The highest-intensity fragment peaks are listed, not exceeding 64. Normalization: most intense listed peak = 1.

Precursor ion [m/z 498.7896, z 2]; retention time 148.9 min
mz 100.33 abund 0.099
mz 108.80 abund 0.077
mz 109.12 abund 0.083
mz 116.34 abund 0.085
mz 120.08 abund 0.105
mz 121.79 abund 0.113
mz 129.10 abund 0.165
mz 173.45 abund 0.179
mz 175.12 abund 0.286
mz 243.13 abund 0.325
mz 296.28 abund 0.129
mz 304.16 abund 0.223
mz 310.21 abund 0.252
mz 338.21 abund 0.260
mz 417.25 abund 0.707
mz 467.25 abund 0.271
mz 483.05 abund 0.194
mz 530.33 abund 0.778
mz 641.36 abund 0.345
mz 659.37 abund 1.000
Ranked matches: {"[-17.0265]-QLIELLER": "99%"}
Calculated mass: 995.5651 Da; Precursor error: -0.5 ppm; Backbone bonds with an ion: 5 of 7; Precursor neutral mass: 995.565 Da
Annotation:
m/z 175.12: y1
m/z 243.13: internal-IE
m/z 304.16: y2
m/z 310.21: a3
m/z 338.21: b3
m/z 417.25: y3
m/z 467.25: b4
m/z 530.33: y4
m/z 641.36: y5-H2O
m/z 659.37: y5

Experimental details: Proteins were digested with trypsin. Which instrument? Orbitrap Fusion.